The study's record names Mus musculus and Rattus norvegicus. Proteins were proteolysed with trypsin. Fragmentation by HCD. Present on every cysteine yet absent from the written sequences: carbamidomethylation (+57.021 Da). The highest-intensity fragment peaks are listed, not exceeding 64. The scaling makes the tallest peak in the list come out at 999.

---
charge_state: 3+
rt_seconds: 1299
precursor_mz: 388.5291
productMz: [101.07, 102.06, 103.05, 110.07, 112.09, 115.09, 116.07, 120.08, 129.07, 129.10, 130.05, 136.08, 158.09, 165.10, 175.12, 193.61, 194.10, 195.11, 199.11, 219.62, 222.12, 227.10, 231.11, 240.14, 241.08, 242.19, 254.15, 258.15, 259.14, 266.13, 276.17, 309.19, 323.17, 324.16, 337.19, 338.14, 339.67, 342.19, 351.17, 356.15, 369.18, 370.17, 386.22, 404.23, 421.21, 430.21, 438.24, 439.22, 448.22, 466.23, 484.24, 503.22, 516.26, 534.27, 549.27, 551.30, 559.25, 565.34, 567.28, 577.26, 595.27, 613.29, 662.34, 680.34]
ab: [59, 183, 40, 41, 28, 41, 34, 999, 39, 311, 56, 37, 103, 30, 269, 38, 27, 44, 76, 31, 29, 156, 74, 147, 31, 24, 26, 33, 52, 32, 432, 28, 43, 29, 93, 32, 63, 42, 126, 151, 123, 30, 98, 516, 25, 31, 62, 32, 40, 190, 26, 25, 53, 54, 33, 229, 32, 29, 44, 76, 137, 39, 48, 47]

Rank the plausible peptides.
  EKPEEFQTR - confident, 99%

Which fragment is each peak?
120.08 = immonium F | 404.23 = y3 | 276.17 = y2 | 175.12 = y1 | 551.30 = y4 | 466.23 = b4-H2O | 102.06 = a1 | 227.10 = internal PE | 356.15 = internal PEE | 240.14 = b2-H2O | 595.27 = b5-H2O | 158.09 = y1-NH3 | 386.22 = y3-H2O | 337.19 = b3-H2O | 199.11 = internal PE-CO | 101.07 = immonium Q | 534.27 = y4-NH3 | 259.14 = y2-NH3 | 680.34 = y5 | 613.29 = b5 | 193.61 = y3-H2O^2 | 258.15 = b2 | 338.14 = internal PEE-H2O | 112.09 = immonium R-NH3 | 194.10 = y3-NH3^2 | 484.24 = b4 | 503.22 = internal PEEF

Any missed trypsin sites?
No, none.

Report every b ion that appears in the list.
b2, b4 and b5.

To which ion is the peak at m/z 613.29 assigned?
What appears at m/z 613.29 is b5, namely the first 5 residues (EKPEE), charge 1+.

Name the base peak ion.
The m/z 120.08 peak is immonium F, meaning the immonium ion of phenylalanine.